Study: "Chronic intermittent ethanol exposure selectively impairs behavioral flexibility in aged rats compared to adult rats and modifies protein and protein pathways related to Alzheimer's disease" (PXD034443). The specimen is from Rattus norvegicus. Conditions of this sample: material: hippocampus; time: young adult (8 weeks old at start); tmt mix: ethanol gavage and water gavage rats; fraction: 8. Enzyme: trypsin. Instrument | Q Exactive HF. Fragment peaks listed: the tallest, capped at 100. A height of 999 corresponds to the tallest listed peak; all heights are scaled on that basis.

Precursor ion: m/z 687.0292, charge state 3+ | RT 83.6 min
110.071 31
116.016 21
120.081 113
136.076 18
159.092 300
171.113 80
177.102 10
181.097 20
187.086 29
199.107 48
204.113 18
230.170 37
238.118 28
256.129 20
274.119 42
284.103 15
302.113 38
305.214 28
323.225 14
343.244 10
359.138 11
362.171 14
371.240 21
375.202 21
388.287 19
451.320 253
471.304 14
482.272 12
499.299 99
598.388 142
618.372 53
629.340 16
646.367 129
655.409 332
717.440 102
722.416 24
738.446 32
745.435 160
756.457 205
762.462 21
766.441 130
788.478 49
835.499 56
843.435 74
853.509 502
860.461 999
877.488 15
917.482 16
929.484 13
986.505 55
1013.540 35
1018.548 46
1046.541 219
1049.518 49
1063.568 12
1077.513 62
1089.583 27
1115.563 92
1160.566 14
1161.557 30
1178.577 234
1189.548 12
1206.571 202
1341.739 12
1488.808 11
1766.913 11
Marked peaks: 451.320 y1; 598.388 y2; 655.409 y3; 756.457 y4; 853.509 y5; 1013.540 y6; 371.240 b3; 499.299 b4; 646.367 b5; 745.435 b6; 860.461 b7; 1046.541 b8; 1206.571 b9; 738.446 y4-H2O; 835.499 y5-H2O; 482.272 b4-NH3; 629.340 b5-NH3; 843.435 b7-NH3; 1189.548 b9-NH3; 343.244 a3; 471.304 a4; 618.372 a5; 717.440 a6; 1018.548 a8; 1178.577 a9; 171.113 PT-CO internal; 181.097 PT-H2O internal; 199.107 PT internal; 238.118 PTG-H2O internal; 256.129 PTG internal; 274.119 DW-CO internal; 302.113 DW internal; 359.138 C[Carbamidomethyl]PT internal; 362.171 FVD internal; 375.202 QFV internal; 120.081 imm F; 159.092 imm W; 305.214 whole tag
Candidates, best first:
* RTIQFVDWC[Carbamidomethyl]PTGFK[TMTpro]: high
Modifications: carbamidomethylation on C9 and a TMTpro tag on K14
Precursor error: -1.2 ppm
Bonds covered: 11 of 13
Measured neutral mass: 2058.066 Da
Residues the ladder does not order: R1-I3